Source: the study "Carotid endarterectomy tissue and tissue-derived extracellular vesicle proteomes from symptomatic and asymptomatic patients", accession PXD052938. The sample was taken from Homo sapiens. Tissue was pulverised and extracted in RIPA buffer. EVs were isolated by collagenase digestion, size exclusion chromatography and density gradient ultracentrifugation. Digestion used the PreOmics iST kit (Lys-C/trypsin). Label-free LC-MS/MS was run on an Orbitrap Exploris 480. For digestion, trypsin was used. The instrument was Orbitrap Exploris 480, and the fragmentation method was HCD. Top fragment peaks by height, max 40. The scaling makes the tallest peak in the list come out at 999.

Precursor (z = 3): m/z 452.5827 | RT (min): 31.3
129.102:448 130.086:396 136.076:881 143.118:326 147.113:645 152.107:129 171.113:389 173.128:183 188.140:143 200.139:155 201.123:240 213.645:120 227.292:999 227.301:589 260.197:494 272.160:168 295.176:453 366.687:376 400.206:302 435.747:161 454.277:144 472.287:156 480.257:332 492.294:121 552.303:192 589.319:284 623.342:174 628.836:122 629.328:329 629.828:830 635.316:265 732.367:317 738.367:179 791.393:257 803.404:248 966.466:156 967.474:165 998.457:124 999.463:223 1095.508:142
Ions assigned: 147.113 -> y1, 260.197 -> y2, 129.102 -> y1-H2O, 130.086 -> y1-NH3, 201.123 -> b2, 173.128 -> a2, 435.747 -> y8++, 628.836 -> y12++
Peptide call: VTGEVHIGGVM[+15.9949]LK
Match confidence: 0.35
Other candidates: VTGEVH[+15.9949]IGGVMLK - 0.05; something unlisted - 0.60
These differ only in where the modification sits.
Observed mass: 1354.726 Da